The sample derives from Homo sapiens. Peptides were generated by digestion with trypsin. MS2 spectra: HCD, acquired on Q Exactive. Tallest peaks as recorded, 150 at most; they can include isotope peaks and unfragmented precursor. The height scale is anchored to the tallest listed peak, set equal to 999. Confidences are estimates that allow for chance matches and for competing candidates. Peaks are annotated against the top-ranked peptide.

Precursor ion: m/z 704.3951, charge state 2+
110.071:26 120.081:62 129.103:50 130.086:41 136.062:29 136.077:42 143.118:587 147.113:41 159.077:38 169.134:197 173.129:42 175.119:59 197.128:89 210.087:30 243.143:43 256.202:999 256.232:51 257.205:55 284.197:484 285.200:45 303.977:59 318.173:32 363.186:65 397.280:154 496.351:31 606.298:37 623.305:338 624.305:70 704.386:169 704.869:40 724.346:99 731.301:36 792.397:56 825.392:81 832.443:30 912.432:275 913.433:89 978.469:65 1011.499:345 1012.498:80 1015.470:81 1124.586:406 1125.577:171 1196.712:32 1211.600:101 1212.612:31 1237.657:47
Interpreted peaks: y1 +K at 147.113 | y3 +SE at 363.186 | y5 +PY at 623.305 | y6 +T at 724.346 | y7 +T at 825.392 | y8 +S at 912.432 | y9 +V at 1011.499 | y10 +I at 1124.586 | y11 +L at 1237.657 | b2 +(cam)-LL at 284.197 | b3 +I at 397.280 | b4 +V at 496.351 | y1-H2O at 129.103 | y1-NH3 at 130.086 | a1 at 143.118 | a2 at 256.202 | p++ at 704.386 | imm(Y) at 136.077 | a2 isotope at 257.205 | b2 isotope at 285.200 | y5 isotope at 624.305 | y8 isotope at 913.433 | y9 isotope at 1012.498
Proposed sequence: (cam)-LLIVSTTPYSEK
Probability: 0.75
Next best: none of these - 0.25
Neutral mass: 1406.776 Da